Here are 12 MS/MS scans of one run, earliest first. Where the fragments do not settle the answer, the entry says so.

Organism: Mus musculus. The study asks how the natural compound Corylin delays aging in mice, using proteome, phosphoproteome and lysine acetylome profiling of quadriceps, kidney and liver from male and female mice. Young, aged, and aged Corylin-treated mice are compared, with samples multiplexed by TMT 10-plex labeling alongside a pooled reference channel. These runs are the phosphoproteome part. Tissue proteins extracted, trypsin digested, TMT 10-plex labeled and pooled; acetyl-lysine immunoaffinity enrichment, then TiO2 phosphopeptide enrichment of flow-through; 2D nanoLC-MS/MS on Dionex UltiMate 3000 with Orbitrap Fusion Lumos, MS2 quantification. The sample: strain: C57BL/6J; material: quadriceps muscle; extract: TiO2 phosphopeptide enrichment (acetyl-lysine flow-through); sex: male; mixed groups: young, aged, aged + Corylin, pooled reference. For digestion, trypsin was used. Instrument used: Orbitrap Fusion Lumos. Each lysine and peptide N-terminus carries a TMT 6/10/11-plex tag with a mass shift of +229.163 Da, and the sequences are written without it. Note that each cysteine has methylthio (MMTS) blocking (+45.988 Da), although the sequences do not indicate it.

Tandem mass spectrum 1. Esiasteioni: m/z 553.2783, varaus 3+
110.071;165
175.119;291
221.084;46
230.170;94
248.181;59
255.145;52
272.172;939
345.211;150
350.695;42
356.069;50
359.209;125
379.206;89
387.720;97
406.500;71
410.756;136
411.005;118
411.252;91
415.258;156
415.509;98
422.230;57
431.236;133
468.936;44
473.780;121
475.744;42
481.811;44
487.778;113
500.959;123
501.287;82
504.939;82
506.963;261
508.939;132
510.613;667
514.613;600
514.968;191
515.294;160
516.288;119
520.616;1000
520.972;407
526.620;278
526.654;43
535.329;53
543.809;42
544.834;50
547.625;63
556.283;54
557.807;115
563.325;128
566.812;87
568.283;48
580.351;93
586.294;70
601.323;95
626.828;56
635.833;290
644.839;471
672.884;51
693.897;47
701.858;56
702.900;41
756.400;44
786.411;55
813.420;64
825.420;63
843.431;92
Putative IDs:
1) RGHHGSLGTSS(+79.97)PR - secure, 98%
Theoretical neutral mass: 1656.8049 Da | Stretches of unproven order: R1-H3, S10-S11
Annotation: imm H (110.071), y1 (175.119), cleaved tag (230.170), y2-17 (255.145), y2 (272.172), b4-17^2+ (350.695), b4^2+ (359.209), b5-17^2+ (379.206), b5^2+ (387.720), b6-18^2+ (422.230), b6^2+ (431.236), b7^2+ (487.778), b8^2+ (516.288), precursor-98^3+ (520.616), b9-18^2+ (557.807), b3-17 (563.325), b9^2+ (566.812), b3 (580.351), y6-98 (586.294), b10-18^2+ (601.323), b11-98^2+ (644.839), y8-98 (786.411), y9-98 (843.431)

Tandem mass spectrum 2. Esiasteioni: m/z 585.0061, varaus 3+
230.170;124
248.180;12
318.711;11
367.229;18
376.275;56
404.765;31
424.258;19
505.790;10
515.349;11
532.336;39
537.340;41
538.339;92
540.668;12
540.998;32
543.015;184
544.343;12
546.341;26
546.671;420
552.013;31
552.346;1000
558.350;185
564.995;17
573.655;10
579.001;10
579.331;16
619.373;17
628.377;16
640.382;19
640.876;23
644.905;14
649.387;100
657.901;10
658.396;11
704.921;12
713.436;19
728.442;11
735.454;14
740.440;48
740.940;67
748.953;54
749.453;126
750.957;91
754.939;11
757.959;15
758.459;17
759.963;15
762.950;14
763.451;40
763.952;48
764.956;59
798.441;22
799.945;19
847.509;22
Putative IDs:
1) HLRQT(+79.97)YIRK - secure, 99%
Theoretical neutral mass: 1751.9966 Da | Stretches of unproven order: L2-R3, Q4-T5, Y6-R8
Annotation: cleaved tag (230.170), b3^2+ (318.711), b1 (367.229), y1 (376.275), y4^2+ (404.765), b5-98^2+ (424.258), b6-98^2+ (505.790), y2-17 (515.349), precursor-98^3+ (552.346), precursor-18^3+ (579.001), precursor-17^3+ (579.331), b8-98^2+ (640.382), y8-98^2+ (644.905), b5-98 (847.509)

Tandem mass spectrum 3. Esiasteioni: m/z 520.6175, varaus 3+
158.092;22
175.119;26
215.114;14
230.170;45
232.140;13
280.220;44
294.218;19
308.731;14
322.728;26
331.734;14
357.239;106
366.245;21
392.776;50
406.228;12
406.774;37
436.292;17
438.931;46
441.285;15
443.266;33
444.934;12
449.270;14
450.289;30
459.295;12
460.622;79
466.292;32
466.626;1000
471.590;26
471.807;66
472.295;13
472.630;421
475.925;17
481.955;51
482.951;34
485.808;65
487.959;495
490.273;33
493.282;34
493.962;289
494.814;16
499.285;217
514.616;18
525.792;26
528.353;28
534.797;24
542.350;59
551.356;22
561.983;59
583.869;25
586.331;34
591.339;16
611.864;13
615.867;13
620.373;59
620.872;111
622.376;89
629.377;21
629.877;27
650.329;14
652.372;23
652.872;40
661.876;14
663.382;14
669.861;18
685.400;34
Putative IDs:
1) KGS(+79.97)VSALM(+15.99)GR - secure, 99%
Theoretical neutral mass: 1558.8308 Da | Stretches of unproven order: S5-A6
Annotation: y1-17 (158.092), y1 (175.119), y2-17 (215.114), cleaved tag (230.170), y2 (232.140), b1^2+ (294.218), b2^2+ (322.728), b3-98^2+ (357.239), b3^2+ (406.228), b4-98^2+ (406.774), b5-98^2+ (450.289), b6-98^2+ (485.808), precursor-98^3+ (487.959), b5-18^2+ (490.273), precursor-64^3+ (499.285), precursor-18^3+ (514.616), b6-18^2+ (525.792), b6^2+ (534.797), b7-98^2+ (542.350), y6-64 (586.331), b7^2+ (591.339), b8-98^2+ (615.867), y6 (650.329), y7-64 (685.400)

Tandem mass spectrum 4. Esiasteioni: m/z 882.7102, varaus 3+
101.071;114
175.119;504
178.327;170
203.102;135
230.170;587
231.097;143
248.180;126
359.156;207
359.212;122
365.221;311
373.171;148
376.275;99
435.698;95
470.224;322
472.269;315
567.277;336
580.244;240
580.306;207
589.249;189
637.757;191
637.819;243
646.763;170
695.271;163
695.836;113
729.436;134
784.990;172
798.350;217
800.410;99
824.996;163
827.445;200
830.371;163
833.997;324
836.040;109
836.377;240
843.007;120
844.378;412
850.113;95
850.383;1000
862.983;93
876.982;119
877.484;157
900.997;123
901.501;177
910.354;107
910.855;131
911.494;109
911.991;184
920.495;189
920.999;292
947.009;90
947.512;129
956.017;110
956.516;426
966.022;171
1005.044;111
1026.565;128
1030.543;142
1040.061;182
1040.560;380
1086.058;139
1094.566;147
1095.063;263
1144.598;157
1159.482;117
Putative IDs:
1) EHRCS(+79.97)SSDDDTDVDVEGLRR - favoured, 80%
2) another sequence or form - outside chance, 20%
Annotation: y1 (175.119), cleaved tag (230.170), b1 (359.212), y6^2+ (365.221), b5-98^2+ (435.698), y8^2+ (472.269), b8-98^2+ (580.244), y10^2+ (580.306), b9-98^2+ (637.757), y11^2+ (637.819), b10-98^2+ (695.271), y6 (729.436), b14-98^2+ (910.354), b14-98^2+ iso1 (910.855), b8-98 (1159.482)

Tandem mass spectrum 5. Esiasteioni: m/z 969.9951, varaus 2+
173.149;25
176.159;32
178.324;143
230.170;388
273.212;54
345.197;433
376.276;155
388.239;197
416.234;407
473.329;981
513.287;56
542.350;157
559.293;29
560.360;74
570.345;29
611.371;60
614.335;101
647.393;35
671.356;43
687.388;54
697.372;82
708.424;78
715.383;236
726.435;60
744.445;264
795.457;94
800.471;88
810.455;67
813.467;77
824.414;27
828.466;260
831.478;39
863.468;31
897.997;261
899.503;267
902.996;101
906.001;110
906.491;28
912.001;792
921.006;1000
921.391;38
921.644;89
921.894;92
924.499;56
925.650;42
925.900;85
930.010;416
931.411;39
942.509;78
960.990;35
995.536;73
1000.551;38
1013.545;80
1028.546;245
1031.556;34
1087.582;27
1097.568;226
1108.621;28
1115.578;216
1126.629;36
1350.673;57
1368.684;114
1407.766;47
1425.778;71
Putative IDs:
1) DAPTTLAES(+79.97)PSSPK - probable, 85%
2) DAPTTLAESPS(+79.97)SPK - outside chance, 10%
3) DAPTTLAESPSS(+79.97)PK - outside chance, 5%
Theoretical neutral mass: 1937.9753 Da | Stretches of unproven order: none
Annotation, taking the likeliest candidate: cleaved tag (230.170), b1 (345.197), y1 (376.276), a2 (388.239), b2 (416.234), y2 (473.329), b3 (513.287), y3-18 (542.350), y3 (560.360), b4 (614.335), y4 (647.393), a5 (687.388), b5-18 (697.372), b5 (715.383), y5-18 (726.435), y5 (744.445), a6 (800.471), b6-18 (810.455), y6-98 (813.467), b6 (828.466), b7 (899.503), precursor-98^2+ (921.006), y7-98 (942.509), precursor-18^2+ (960.990), a8 (1000.551), y8-98 (1013.545), b8 (1028.546), b9-98 (1097.568), y9-98 (1126.629), b12-98 (1368.684), y12-98 (1425.778)

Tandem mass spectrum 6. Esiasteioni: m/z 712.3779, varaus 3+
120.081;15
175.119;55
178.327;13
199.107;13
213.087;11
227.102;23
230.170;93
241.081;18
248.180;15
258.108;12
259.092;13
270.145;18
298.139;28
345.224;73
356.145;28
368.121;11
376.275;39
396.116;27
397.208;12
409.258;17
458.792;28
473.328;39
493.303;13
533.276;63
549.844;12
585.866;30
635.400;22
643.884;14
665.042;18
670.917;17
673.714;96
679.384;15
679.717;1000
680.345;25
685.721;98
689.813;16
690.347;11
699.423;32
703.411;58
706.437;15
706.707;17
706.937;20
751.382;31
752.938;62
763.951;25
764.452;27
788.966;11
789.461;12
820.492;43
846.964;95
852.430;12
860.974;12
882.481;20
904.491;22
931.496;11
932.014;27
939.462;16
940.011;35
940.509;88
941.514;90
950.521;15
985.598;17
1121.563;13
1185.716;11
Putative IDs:
1) STDFATSLS(+79.97)VKDAVR - secure, 99%
Theoretical neutral mass: 2134.1077 Da | Stretches of unproven order: S1-D3, L8-S9, K11-D12, A13-V14
Annotation: imm F (120.081), y1 (175.119), cleaved tag (230.170), y3 (345.224), int(SLS(+79.97)) (368.121), y5^2+ (409.258), y6^2+ (458.792), y7-98^2+ (493.303), b3 (533.276), y8-98^2+ (549.844), y10-98^2+ (643.884), precursor-98^3+ (679.717), b4 (680.345), precursor-17^3+ (706.707), b5 (751.382), y12-98^2+ (752.938), b12-98^2+ (846.964), b6 (852.430), y14-98^2+ (860.974), b13-98^2+ (882.481), b14-98^2+ (932.014), b7 (939.462), y7-98 (985.598), b9-98 (1121.563), y9-98 (1185.716)

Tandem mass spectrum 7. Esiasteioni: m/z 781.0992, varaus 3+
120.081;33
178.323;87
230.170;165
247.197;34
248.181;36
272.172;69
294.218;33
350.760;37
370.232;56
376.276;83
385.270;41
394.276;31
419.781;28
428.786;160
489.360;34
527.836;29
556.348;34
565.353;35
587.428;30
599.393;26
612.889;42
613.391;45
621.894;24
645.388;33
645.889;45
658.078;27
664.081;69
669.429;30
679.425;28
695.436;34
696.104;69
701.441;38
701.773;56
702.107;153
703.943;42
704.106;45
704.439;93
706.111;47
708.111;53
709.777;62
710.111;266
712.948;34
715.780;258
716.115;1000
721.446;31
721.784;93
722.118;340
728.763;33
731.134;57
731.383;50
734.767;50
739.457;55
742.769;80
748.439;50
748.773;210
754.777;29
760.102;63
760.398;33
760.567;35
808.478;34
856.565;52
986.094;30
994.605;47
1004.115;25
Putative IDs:
1) KLSS(+79.97)PTGLLS(+79.97)PTLRPR - probable, 85%
2) KLS(+79.97)SPTGLLS(+79.97)PTLRPR - outside chance, 10%
Theoretical neutral mass: 2340.2737 Da | Stretches of unproven order: S4-S10, P11-R14, P15-R16
Annotation, taking the likeliest candidate: cleaved tag (230.170), y2 (272.172), b1^2+ (294.218), b2^2+ (350.760), y6^2+ (370.232), b3-18^2+ (385.270), b3^2+ (394.276), b4-98^2+ (428.786), b6-98^2+ (527.836), b7-98^2+ (556.348), b1 (587.428), b8-98^2+ (612.889), b8-98^2+ iso1 (613.391), y12-98^2+ (645.388), y12-98^2+ iso1 (645.889), b9-98^2+ (669.429), y6-18 (721.446), y6 (739.457), precursor-98^3+ (748.439), y7-98 (808.478), b4-98 (856.565)

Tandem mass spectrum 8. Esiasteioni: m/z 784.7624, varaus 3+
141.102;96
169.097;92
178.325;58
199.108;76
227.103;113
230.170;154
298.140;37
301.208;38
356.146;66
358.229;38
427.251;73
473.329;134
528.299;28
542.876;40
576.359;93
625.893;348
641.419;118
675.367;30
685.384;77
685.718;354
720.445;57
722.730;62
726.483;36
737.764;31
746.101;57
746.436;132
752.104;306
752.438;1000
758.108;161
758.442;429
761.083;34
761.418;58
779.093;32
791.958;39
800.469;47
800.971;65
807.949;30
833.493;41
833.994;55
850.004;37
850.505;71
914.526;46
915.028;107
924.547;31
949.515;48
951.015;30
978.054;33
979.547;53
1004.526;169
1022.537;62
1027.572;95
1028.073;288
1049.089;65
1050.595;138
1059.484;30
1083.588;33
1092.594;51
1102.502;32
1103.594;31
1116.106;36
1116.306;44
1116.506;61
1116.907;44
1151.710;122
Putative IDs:
1) AGS(+79.97)TFTIDVPISGRPAPK - probable, 95%
Theoretical neutral mass: 2351.2656 Da | Stretches of unproven order: T4-D8, P10-R14, P15-A16, P17-K18
Annotation: cleaved tag (230.170), b1 (301.208), b2 (358.229), b3-98 (427.251), y2 (473.329), b4-98 (528.299), y9^2+ (576.359), y10^2+ (625.893), y4 (641.419), b5-98 (675.367), precursor-98^3+ (752.104), precursor-17^3+ (779.093), y15^2+ (914.526), y7-17 (924.547), b8-98 (1004.526), b8 (1102.502), b9-98 (1103.594), y9 (1151.710)

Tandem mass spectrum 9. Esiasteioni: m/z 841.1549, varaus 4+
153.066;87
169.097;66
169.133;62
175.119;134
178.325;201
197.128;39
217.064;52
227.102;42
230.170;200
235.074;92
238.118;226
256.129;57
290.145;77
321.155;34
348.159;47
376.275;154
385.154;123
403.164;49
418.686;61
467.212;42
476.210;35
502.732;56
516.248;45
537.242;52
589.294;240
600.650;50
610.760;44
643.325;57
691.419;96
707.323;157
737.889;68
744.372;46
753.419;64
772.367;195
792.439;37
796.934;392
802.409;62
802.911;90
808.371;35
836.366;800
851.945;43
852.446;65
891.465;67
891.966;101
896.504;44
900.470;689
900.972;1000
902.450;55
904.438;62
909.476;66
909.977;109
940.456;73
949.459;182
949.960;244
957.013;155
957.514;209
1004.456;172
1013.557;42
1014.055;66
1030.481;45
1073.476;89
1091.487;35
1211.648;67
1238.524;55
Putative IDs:
1) M(+15.99)NSEEPASM(+15.99)ILPVESKGS(+79.97)LSDLGEDR - favoured, 75%
2) M(+15.99)NSEEPASM(+15.99)ILPVES(+79.97)KGSLSDLGEDR - outside chance, 15%
3) M(+15.99)NSEEPASM(+15.99)ILPVESKGSLS(+79.97)DLGEDR - outside chance, 5%
Annotation, taking the likeliest candidate: y1 (175.119), cleaved tag (230.170), int(PAS-18) (238.118), int(PAS) (256.129), y2 (290.145), int(SM(+15.99)I) (348.159), int(PASM(+15.99)) (403.164), y4 (476.210), int(PASM(+15.99)I) (516.248), y5 (589.294), b4-64 (643.325), b4 (707.323), y12-98^2+ (737.889), b5-64 (772.367), y13-98^2+ (802.409), y13-98^2+ iso1 (802.911), a5 (808.371), b5 (836.366), y14-98^2+ (851.945), y14-98^2+ iso1 (852.446), y15-98^2+ (900.470), y15-98^2+ iso1 (900.972), y8 (904.438), y15-18^2+ (940.456), y15^2+ (949.459), y15^2+ iso1 (949.960), y16-98^2+ (957.013), y16-98^2+ iso1 (957.514), b7 (1004.456), y17-98^2+ (1013.557), y17-98^2+ iso1 (1014.055), y10-98 (1030.481), b8-18 (1073.476), b8 (1091.487), b9 (1238.524)

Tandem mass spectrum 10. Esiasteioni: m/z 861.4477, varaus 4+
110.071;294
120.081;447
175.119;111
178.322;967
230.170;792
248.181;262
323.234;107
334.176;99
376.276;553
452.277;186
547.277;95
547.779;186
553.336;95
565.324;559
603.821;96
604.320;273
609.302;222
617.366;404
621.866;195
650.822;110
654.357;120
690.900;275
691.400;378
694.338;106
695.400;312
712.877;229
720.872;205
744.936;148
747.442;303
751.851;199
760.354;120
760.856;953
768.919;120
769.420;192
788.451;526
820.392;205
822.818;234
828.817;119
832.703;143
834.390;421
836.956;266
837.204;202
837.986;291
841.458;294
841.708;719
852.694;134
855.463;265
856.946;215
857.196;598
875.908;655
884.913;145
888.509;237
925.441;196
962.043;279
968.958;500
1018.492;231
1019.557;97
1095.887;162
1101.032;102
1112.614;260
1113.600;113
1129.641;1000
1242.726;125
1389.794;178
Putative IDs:
1) NKY(+79.97)GSETSDFTVSVFIPEEELRK - probable, 95%
Theoretical neutral mass: 3441.7678 Da | Stretches of unproven order: N1-E6, T7-S8, P17-E18, L21-R22
Annotation: imm F (120.081), cleaved tag (230.170), y3^2+ (323.234), int(SVF) (334.176), y1 (376.276), y5^2+ (452.277), y7^2+ (565.324), b6^2+ (609.302), y8^2+ (621.866), b7-18^2+ (650.822), b8-18^2+ (694.338), y9^2+ (695.400), y10^2+ (744.936), b9-18^2+ (751.851), b9^2+ (760.856), y11^2+ (788.451), b10^2+ (834.390), precursor-98^4+ (836.956), precursor-98^4+ iso1 (837.204), y12^2+ (837.986), precursor-18^4+ (856.946), precursor-17^4+ (857.196), b11-18^2+ (875.908), b11^2+ (884.913), y13^2+ (888.509), b12-18^2+ (925.441), y14^2+ (962.043), b13-18^2+ (968.958), b14-18^2+ (1018.492), y15^2+ (1019.557), b15^2+ (1101.032), y7-17 (1112.614), y17^2+ (1113.600), y7 (1129.641), y8 (1242.726), y9 (1389.794)

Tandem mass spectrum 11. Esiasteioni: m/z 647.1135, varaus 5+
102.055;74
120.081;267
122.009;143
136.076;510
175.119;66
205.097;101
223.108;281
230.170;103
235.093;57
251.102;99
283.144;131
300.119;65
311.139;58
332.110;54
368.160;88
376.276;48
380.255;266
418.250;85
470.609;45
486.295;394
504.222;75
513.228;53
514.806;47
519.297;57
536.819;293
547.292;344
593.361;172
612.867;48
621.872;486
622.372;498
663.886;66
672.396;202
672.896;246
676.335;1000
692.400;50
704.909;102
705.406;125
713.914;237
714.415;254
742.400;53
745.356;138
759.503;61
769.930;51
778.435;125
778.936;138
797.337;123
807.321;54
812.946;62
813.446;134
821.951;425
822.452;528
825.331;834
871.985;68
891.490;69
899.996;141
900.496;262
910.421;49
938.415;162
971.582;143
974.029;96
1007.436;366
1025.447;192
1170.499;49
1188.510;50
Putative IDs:
1) STEECLSYFGVSET(+79.97)TGLTPDQVKR - probable, 90%
Theoretical neutral mass: 3230.5282 Da | Stretches of unproven order: S1-T2, F9-T14, P19-D20, Q21-K23
Annotation: imm E (102.055), imm F (120.081), imm Y (136.076), y1 (175.119), int(FG) (205.097), int(SY-28) (223.108), cleaved tag (230.170), int(SY) (251.102), int(YF-28) (283.144), int(YF) (311.139), int(YFG) (368.160), y4^2+ (380.255), b2 (418.250), y6^2+ (486.295), a3 (519.297), y7^2+ (536.819), b3 (547.292), y8^2+ (593.361), y9-18^2+ (612.867), y9^2+ (621.872), y9^2+ iso1 (622.372), y10-17^2+ (663.886), y10^2+ (672.396), y10^2+ iso1 (672.896), b4 (676.335), y11-98^2+ (713.914), y11-98^2+ iso1 (714.415), y4 (759.503), y12-98^2+ (778.435), y12-98^2+ iso1 (778.936), a5 (797.337), b5-18 (807.321), y13-98^2+ (821.951), y13-98^2+ iso1 (822.452), b5 (825.331), y15-98^2+ (899.996), y15-98^2+ iso1 (900.496), a6 (910.421), b6 (938.415), y6 (971.582), b7-18 (1007.436), b7 (1025.447), b8-18 (1170.499), b8 (1188.510)

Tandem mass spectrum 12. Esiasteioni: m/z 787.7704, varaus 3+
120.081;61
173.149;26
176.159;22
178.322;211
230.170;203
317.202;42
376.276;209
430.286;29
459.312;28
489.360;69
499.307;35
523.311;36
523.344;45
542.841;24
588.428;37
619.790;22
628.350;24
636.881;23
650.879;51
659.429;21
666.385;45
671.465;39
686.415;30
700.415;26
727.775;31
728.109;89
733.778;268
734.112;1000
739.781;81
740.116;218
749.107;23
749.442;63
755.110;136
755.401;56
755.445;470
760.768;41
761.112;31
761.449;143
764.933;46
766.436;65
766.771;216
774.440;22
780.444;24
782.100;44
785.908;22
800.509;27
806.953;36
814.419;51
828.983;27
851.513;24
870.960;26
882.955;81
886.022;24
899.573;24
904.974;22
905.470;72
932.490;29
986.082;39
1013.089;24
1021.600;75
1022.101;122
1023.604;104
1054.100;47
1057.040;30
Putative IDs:
1) SLS(+79.97)EVKSEVEM(+15.99)VIK - probable, 85%
2) another sequence or form - outside chance, 15%
Theoretical neutral mass: 2360.2883 Da | Stretches of unproven order: S3-M11
Annotation: cleaved tag (230.170), b1 (317.202), y1 (376.276), b2 (430.286), y2 (489.360), b3-98 (499.307), b6-98^2+ (542.841), y3 (588.428), b4-98 (628.350), b8-98^2+ (650.879), y4-64 (671.465), b9-98^2+ (700.415), precursor-98^3+ (755.110), b10-98^2+ (764.933), precursor-64^3+ (766.436), precursor-17^3+ (782.100), y5-64 (800.509), y6-64 (899.573)